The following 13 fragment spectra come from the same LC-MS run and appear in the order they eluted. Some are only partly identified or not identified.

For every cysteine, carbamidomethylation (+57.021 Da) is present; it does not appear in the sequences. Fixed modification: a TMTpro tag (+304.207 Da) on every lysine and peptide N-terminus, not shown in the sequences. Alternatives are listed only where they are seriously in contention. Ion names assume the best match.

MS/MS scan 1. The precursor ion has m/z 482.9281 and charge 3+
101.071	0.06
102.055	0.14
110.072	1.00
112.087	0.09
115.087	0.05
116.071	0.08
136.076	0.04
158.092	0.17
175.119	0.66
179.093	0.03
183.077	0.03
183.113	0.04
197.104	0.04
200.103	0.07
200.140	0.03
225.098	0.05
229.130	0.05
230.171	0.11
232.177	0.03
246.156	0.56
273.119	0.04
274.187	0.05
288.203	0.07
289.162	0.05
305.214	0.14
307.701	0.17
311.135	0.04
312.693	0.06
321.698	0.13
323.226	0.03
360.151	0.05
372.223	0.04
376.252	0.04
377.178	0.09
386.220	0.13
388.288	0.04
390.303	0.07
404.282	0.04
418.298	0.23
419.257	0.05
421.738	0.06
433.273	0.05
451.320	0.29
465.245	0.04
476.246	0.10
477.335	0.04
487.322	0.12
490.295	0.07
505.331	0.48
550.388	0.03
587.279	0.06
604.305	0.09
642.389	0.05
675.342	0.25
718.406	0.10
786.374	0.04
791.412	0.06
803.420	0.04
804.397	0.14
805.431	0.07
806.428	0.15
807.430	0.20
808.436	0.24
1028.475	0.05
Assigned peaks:
Q immonium	101.071
E immonium	102.055
H immonium	110.072
R-NH3 immonium	112.087
y1-NH3+	158.092
y1+	175.119
internal SH-CO	197.104
internal AQ	200.103
internal SH	225.098
y2-NH3+	273.119
cleaved tag	305.214
b3-H2O++	312.693
b3++	321.698
y3-NH3+	360.151
y3+	377.178
b4++	386.220
a1+	390.303
b1+	418.298
b5++	421.738
y4+	476.246
a2+	477.335
b2-H2O+	487.322
b2+	505.331
y5-NH3+	587.279
y5+	604.305
b3+	642.389
y6+	675.342
y7-H2O+	786.374
y9+	1028.475
Hits:
1. ISHEAQVSDR picked at isotope +1, 99%
Mods: only the fixed ones
Monoisotopic mass: 1444.7595 Da
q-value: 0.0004
Observed mass: 1445.762 Da (M+1 peak)

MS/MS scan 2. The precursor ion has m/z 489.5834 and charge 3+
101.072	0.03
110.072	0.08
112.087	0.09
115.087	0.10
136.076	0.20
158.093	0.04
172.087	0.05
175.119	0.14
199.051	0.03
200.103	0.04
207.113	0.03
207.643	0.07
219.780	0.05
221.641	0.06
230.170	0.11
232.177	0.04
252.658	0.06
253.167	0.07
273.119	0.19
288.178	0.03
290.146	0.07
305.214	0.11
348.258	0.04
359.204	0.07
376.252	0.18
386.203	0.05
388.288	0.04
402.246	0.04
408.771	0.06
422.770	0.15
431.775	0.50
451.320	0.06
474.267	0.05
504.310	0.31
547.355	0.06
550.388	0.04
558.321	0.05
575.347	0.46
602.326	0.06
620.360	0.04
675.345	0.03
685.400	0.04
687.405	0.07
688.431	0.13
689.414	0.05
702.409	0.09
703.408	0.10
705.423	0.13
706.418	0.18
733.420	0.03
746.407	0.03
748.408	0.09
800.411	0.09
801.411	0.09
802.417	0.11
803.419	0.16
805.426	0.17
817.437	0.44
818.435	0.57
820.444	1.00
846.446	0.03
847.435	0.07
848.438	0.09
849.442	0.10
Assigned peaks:
H immonium	110.072
R-NH3 immonium	112.087
Y immonium	136.076
y1-NH3+	158.093
y1+	175.119
b1++	221.641
cleaved tag	305.214
y3+	402.246
y6+	675.345
Hits:
1. HGEYGTDLNR picked at isotope +1, 35%
Observed mass: 1465.728 Da (M+1 peak)

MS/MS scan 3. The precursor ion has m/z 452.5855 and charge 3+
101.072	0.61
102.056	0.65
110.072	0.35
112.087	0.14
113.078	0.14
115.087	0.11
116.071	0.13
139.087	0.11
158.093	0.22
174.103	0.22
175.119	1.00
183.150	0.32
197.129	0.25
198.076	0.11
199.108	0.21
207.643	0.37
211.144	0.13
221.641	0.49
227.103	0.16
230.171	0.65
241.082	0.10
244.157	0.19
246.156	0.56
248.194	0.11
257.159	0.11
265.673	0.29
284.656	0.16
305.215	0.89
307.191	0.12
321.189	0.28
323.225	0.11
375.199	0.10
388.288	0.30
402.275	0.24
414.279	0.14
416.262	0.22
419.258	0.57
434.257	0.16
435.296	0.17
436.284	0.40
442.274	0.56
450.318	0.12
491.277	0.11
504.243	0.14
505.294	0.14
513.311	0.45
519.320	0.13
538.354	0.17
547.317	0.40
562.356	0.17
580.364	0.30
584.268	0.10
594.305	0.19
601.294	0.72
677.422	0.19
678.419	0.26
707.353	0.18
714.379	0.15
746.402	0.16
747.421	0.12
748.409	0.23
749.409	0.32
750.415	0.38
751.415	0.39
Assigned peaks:
Q immonium	101.072
E immonium	102.056
H immonium	110.072
R-NH3 immonium	112.087
y1-NH3+	158.093
y1+	175.119
b1++	221.641
y2+	246.156
b2++	257.159
cleaved tag	305.215
b3++	321.189
y3+	375.199
a1+	414.279
b1+	442.274
y4+	504.243
b2+	513.311
y5-NH3+	584.268
y5+	601.294
y6+	714.379
Hits:
1. HAQLPEEAR picked at isotope +1, 99%
Mods: only the fixed ones
Monoisotopic mass: 1353.7326 Da
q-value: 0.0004
Observed mass: 1354.735 Da (M+1 peak)

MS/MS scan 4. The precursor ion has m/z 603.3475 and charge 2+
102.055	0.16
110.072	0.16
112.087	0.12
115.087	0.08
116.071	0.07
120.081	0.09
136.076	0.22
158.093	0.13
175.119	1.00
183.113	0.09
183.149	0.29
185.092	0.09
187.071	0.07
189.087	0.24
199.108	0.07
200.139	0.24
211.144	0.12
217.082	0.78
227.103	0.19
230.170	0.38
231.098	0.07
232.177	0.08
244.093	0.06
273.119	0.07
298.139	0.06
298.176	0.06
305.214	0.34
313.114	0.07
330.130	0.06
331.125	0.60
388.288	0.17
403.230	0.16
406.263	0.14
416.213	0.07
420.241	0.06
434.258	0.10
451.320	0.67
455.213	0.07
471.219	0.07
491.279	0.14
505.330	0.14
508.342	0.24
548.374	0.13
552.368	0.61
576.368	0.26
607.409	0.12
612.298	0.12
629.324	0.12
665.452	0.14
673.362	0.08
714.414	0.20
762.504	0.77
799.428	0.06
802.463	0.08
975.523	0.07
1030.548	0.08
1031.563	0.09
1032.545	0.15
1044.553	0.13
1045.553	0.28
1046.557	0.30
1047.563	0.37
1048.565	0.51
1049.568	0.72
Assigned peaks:
E immonium	102.055
R-NH3 immonium	112.087
y1-NH3+	158.093
y1+	175.119
y2-NH3+	273.119
cleaved tag	305.214
y3+	403.230
b1+	406.263
b2+	505.330
a3+	548.374
b3+	576.368
y5-NH3+	612.298
y5+	629.324
y7+	799.428
b5+	802.463
Hits:
1. TVAPELDR picked at isotope +1, 95%
Mods: only the fixed ones
Monoisotopic mass: 1203.6784 Da
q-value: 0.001
Observed mass: 1204.680 Da (M+1 peak)

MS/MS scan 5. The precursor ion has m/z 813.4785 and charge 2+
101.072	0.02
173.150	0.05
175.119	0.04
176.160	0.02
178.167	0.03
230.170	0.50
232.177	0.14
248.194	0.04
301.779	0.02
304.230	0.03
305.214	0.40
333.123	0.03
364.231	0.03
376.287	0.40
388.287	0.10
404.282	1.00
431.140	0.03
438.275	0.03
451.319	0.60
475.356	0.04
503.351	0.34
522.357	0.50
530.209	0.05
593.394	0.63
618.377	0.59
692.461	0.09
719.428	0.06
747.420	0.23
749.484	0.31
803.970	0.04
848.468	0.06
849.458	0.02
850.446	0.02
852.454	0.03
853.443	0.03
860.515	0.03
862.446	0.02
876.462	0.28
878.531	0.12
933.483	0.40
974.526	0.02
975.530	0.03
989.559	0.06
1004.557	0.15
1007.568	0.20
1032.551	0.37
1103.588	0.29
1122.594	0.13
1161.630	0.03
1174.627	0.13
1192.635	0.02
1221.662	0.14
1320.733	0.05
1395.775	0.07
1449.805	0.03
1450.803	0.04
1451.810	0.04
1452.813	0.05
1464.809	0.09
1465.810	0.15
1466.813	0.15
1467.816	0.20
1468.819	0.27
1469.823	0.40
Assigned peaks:
cleaved tag	305.214
a1+	376.287
b1+	404.282
internal DEEG	431.140
y1+	451.319
a2+	475.356
b2+	503.351
y2+	522.357
y3+	593.394
b3+	618.377
y4+	692.461
a4+	719.428
b4+	747.420
y5+	749.484
p-H2O++	803.970
a5+	848.468
y6-H2O+	860.515
b5+	876.462
y6+	878.531
b6+	933.483
y7-H2O+	989.559
a7+	1004.557
y7+	1007.568
b7+	1032.551
b8+	1103.588
y8+	1122.594
b9+	1174.627
y9+	1221.662
Hits:
1. VVDEEGVAAK picked at isotope +1, 99%
Mods: only the fixed ones
Monoisotopic mass: 1623.9329 Da
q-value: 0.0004
Observed mass: 1624.942 Da (M+1 peak)

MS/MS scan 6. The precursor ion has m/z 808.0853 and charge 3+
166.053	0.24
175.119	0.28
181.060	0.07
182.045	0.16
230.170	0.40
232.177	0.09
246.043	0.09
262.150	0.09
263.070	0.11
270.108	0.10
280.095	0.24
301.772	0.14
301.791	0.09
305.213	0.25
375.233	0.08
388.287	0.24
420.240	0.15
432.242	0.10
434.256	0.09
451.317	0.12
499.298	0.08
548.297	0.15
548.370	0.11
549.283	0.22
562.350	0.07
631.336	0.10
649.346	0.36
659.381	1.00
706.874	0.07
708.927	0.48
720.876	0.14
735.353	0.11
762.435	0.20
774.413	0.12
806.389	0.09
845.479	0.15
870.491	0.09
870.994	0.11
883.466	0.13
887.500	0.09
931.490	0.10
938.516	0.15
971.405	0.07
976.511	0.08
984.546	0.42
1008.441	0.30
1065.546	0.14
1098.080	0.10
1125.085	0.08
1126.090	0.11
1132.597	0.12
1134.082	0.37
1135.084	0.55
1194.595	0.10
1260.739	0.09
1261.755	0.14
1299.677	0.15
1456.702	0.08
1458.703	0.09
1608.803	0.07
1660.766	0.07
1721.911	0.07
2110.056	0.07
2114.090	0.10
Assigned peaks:
y1+	166.053
y2-NH3+	263.070
y2+	280.095
cleaved tag	305.213
b1+	420.240
b2+	548.297
y7-NH3++	549.283
b3-H2O+	631.336
b3+	649.346
b4+	762.435
b5-H2O+	845.479
b10++	870.491
b10++ iso1	870.994
b12-H2O++	976.511
b7+	1065.546
b8+	1194.595
Hits:
1. DQTITSDEIKETTANM[Oxidation] picked at isotope +1, 99%
Mods: oxidation on M16
Monoisotopic mass: 2420.2238 Da
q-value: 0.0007
Observed mass: 2421.234 Da (M+1 peak)

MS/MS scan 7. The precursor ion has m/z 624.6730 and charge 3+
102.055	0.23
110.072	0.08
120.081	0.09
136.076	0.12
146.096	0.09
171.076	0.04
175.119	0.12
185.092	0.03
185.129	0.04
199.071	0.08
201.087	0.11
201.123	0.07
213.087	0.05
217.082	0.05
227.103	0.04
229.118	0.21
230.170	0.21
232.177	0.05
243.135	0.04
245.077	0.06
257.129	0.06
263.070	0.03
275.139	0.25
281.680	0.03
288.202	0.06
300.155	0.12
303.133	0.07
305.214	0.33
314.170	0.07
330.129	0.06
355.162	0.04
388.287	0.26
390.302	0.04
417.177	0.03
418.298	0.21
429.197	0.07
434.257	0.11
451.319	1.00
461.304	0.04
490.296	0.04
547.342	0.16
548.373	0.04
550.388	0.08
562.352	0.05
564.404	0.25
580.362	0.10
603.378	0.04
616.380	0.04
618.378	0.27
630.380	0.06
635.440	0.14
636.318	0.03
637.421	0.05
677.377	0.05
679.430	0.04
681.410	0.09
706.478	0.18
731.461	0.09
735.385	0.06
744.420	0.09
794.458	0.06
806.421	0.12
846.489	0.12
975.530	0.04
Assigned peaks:
E immonium	102.055
y2-H2O++	281.680
internal ALD	300.155
cleaved tag	305.214
internal ALDE	429.197
b1+	434.257
y1+	451.319
b2+	547.342
y2-H2O+	562.352
y2+	580.362
b3+	618.378
y3+	681.410
b4+	731.461
b5+	846.489
b6+	975.530
Hits:
1. EIALDESETEK, 90%
Mods: only the fixed ones
Monoisotopic mass: 1871.0021 Da
Observed mass: 1870.997 Da

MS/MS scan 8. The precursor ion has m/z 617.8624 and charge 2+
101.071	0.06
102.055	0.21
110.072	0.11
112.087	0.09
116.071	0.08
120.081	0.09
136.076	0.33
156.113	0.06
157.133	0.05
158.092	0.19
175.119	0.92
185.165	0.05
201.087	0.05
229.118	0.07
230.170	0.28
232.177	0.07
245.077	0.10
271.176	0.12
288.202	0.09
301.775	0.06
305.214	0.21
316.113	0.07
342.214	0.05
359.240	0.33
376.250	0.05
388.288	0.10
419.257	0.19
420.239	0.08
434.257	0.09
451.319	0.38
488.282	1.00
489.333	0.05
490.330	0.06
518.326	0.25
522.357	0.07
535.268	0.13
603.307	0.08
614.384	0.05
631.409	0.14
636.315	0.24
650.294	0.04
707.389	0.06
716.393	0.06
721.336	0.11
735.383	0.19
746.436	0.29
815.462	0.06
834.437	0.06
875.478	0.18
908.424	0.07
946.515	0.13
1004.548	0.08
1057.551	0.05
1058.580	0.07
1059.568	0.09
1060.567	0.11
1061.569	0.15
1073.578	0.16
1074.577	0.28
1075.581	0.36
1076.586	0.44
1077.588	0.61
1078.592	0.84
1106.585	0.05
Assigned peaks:
E immonium	102.055
R-NH3 immonium	112.087
y1-NH3+	158.092
y1+	175.119
y2-NH3+	271.176
y2+	288.202
cleaved tag	305.214
internal DEA	316.113
y3-NH3+	342.214
y3+	359.240
b1+	419.257
y4+	488.282
a2+	490.330
b2+	518.326
y5+	603.307
b3-NH3+	614.384
b3+	631.409
y6+	716.393
b4+	746.436
y7+	815.462
b5+	875.478
b6+	946.515
Hits:
1. NVIDEAIR picked at isotope +1, 99%
Mods: only the fixed ones
Monoisotopic mass: 1232.7049 Da
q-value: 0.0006
Observed mass: 1233.710 Da (M+1 peak)

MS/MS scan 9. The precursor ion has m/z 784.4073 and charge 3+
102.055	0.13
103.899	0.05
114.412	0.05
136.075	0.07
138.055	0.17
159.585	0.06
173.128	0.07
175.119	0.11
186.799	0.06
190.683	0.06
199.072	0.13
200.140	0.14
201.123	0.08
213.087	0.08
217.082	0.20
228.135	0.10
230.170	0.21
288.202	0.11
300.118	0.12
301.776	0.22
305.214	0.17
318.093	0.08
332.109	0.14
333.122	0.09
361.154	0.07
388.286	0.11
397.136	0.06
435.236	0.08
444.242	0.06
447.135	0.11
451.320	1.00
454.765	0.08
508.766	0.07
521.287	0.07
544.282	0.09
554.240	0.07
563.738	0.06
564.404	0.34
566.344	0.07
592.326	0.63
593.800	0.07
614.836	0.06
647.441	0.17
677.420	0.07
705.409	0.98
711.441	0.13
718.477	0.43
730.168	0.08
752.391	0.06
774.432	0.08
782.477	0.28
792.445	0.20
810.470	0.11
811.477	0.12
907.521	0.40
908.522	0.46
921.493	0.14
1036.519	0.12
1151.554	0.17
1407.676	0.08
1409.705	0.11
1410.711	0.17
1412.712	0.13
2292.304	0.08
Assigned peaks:
E immonium	102.055
internal IS-CO	173.128
internal SE-H2O	199.072
internal IS	201.123
internal SE	217.082
cleaved tag	305.214
internal DDS	318.093
internal SED	332.109
internal SEDD	447.135
y1+	451.320
b2+	521.287
y2+	564.404
b3+	592.326
y3-CH4SO+	647.441
a4+	677.420
b4+	705.409
y3+	711.441
y4-CH4SO+	718.477
b5-H2O+	774.432
y4+	782.477
b5+	792.445
b6+	921.493
b7+	1036.519
b8+	1151.554
y10-H2O+	1410.711
Hits:
1. DTAISEDDSETVAM[Oxidation]IK picked at isotope +2, 99%
Mods: oxidation on M14
Monoisotopic mass: 2348.1914 Da
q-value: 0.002
Observed mass: 2350.200 Da (M+2 peak)

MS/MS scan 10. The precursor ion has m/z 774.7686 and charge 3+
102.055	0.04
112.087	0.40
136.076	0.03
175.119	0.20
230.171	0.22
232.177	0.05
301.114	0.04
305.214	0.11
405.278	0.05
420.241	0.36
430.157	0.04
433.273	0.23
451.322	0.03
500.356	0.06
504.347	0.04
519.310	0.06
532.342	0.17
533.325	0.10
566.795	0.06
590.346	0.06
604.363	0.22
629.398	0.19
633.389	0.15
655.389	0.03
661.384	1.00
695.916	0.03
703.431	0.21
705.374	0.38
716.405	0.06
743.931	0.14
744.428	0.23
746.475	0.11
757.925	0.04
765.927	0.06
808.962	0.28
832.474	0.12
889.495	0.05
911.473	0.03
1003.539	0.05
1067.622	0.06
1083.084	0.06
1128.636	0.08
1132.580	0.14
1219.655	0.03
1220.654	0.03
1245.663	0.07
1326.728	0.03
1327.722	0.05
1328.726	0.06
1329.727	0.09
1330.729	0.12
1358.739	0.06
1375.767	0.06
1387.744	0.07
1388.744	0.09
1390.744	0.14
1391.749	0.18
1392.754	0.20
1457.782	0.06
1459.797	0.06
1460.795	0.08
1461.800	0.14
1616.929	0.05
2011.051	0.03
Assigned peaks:
E immonium	102.055
R-NH3 immonium	112.087
y1+	175.119
cleaved tag	305.214
b1+	420.241
y4+	500.356
b2+	519.310
b3+	590.346
y5+	629.398
y9++	695.916
b4+	705.374
y6+	744.428
y11++	808.962
b11++	911.473
y11+	1616.929
Hits:
1. DVADPEVKDDEVLIR picked at isotope +1, 99%
Mods: only the fixed ones
Monoisotopic mass: 2320.2771 Da
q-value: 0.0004
Observed mass: 2321.284 Da (M+1 peak)

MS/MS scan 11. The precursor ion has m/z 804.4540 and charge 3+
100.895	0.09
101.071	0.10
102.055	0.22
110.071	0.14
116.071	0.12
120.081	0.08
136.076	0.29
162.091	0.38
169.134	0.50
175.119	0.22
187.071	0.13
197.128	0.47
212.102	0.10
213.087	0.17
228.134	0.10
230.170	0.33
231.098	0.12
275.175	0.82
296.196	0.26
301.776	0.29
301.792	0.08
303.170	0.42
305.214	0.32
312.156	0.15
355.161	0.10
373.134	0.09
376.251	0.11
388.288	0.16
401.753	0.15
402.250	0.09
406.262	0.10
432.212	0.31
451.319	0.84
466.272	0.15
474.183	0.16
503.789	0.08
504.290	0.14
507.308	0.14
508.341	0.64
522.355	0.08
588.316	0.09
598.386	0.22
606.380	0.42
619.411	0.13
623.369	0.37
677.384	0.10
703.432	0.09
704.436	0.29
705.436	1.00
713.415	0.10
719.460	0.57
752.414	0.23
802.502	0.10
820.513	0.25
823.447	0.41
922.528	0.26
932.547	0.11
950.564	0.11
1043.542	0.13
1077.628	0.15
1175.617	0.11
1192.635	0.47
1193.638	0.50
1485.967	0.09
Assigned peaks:
E immonium	102.055
internal PVV	296.196
cleaved tag	305.214
internal DPV	312.156
internal Q[Deamidated]GAD	373.134
b1+	406.262
y1+	451.319
b2+	507.308
y2+	508.341
b3+	606.380
y3+	623.369
b4+	719.460
y4+	752.414
b5-H2O+	802.502
b5+	820.513
y5+	823.447
b9-NH3+	1175.617
b9+	1192.635
b9+ iso1	1193.638
Hits:
1. TTVITQ[Deamidated]GADPVVVAEDGK picked at isotope +2, 90%
Mods: deamidation on Q6
Monoisotopic mass: 2408.3296 Da
Observed mass: 2410.340 Da (M+2 peak)

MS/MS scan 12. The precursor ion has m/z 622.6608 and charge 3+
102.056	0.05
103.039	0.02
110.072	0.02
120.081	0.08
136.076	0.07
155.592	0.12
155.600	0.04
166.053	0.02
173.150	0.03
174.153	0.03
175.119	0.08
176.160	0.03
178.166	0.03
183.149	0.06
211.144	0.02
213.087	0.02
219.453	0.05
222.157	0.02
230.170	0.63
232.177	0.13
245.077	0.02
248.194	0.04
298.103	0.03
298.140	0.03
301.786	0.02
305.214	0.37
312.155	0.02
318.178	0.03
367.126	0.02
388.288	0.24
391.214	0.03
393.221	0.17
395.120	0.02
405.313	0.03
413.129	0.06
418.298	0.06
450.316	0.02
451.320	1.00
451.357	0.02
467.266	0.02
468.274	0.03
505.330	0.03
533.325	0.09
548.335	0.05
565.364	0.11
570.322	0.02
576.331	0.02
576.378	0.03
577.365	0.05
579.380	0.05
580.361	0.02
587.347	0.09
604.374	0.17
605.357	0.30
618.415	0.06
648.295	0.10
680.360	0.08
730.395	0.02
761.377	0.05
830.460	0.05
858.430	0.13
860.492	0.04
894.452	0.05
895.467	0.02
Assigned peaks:
E immonium	102.056
y1+	175.119
cleaved tag	305.214
b1+	418.298
a2+	505.330
b2+	533.325
y6+	648.295
b3+	680.360
y7+	761.377
b5-CH4SO+	830.460
y8+	858.430
b5+	894.452
Hits:
1. IN[Deamidated]M[Oxidation]VDLPLGATEDR picked at isotope +1, 25%
Observed mass: 1864.961 Da (M+1 peak)

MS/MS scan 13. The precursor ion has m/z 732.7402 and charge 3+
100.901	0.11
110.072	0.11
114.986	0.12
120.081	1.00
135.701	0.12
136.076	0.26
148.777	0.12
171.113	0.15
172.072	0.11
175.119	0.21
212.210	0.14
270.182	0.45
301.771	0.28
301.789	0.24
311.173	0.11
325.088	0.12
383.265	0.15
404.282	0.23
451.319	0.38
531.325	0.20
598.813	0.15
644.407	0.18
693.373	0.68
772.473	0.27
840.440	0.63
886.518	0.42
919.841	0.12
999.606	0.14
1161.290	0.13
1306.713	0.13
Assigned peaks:
F immonium	120.081
internal IG	171.113
internal NG	172.072
y1+	175.119
internal IGV	270.182
internal IGVI	383.265
b1+	404.282
y5+	531.325
y6+	644.407
b4+	693.373
y8+	772.473
b5+	840.440
y9+	886.518
y10+	999.606
Hits:
1. VSSDFVDAALNGAIGVISR picked at isotope +1, 99%
Mods: only the fixed ones
Monoisotopic mass: 2194.1918 Da
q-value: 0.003
Observed mass: 2195.199 Da (M+1 peak)

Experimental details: The origin of the sample is Arabidopsis thaliana. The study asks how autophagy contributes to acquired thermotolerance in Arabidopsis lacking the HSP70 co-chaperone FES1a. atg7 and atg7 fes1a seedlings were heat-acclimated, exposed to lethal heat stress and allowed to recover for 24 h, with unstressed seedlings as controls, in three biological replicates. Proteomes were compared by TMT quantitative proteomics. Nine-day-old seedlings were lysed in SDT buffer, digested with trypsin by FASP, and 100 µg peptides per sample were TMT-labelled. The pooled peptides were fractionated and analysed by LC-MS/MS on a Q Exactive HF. Sample details: material: seedlings; medium: MS solid medium. The peptides come from proteins digested with trypsin. Fragment spectra were generated by HCD and measured on Q Exactive HF.